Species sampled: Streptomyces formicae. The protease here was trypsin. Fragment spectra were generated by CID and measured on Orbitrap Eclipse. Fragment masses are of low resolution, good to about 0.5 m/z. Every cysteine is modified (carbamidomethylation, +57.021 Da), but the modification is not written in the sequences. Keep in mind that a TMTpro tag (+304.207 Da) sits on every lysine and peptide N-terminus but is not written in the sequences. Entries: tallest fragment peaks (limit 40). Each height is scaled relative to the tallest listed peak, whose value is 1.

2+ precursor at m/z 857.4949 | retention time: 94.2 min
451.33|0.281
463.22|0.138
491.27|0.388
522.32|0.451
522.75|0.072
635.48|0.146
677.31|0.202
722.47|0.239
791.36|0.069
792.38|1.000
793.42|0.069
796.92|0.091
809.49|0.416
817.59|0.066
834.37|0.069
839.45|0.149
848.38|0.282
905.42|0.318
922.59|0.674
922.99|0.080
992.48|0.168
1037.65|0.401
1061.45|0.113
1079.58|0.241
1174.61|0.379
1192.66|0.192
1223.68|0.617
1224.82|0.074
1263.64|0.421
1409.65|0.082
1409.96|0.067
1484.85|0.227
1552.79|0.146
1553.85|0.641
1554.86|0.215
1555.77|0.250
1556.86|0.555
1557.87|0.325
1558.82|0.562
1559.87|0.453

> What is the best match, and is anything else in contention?
WWDLSSIAK [0.99]

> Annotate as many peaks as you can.
451.33 y1 | 463.22 a1 | 491.27 b1 | 522.32 y2 | 635.48 y3 | 677.31 b2 | 722.47 y4 | 791.36 y5-H2O | 792.38 b3 | 793.42 b3 13C | 809.49 y5 | 848.38 parent-H2O 2+ | 905.42 b4 | 922.59 y6 | 992.48 b5 | 1037.65 y7 | 1061.45 b6-H2O | 1079.58 b6 | 1174.61 b7-H2O | 1192.66 b7 | 1223.68 y8 | 1224.82 y8 13C | 1263.64 b8

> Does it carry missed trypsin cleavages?
No.

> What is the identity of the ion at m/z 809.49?
The ion at m/z 809.49 is y5, corresponding to the last 5 residues (SSIAK), charge 1+.

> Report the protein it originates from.
Putative membrane protein (KY5_6123c, A0A291QHF5), residues 178 to 186.